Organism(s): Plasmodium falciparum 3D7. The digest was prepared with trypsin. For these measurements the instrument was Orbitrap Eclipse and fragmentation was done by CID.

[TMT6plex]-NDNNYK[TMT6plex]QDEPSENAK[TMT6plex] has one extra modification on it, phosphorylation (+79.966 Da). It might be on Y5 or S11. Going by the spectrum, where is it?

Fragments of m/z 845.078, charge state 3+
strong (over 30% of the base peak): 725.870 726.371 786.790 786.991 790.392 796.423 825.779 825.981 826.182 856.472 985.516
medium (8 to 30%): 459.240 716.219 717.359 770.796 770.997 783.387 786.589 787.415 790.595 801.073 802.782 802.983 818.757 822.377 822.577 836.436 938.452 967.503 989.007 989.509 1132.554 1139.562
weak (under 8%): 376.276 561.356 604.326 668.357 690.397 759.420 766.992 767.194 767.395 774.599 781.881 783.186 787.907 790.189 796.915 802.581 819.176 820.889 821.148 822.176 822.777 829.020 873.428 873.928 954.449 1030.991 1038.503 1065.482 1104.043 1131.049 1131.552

b7(2+) at 668.357, b8(2+) at 725.870 and b9(2+) at 790.392: consistent with S11, not with Y5. With the modification at S11, the peptide reads [TMT6plex]-NDNNYK[TMT6plex]QDEPS[Phospho]ENAK[TMT6plex].

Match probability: 99%
Ions assigned:
ion	m/z
y1	376.276
b2	459.240
y3	561.356
b6(2+)	604.326
b7(2+)	668.357
y4	690.397
b8-NH3(2+)	717.359
b8(2+)	725.870
b8(2+) isotope	726.371
y5-H3PO4	759.420
b9-NH3(2+)	781.881
b9(2+)	790.392
y6-H3PO4	856.472
b11-H3PO4(2+)	873.428
b11-H3PO4(2+) isotope	873.928
y6	954.449
y7-H3PO4	985.516
y13-H3PO4(2+)	989.007
y13-H3PO4(2+) isotope	989.509
y7-H2O	1065.482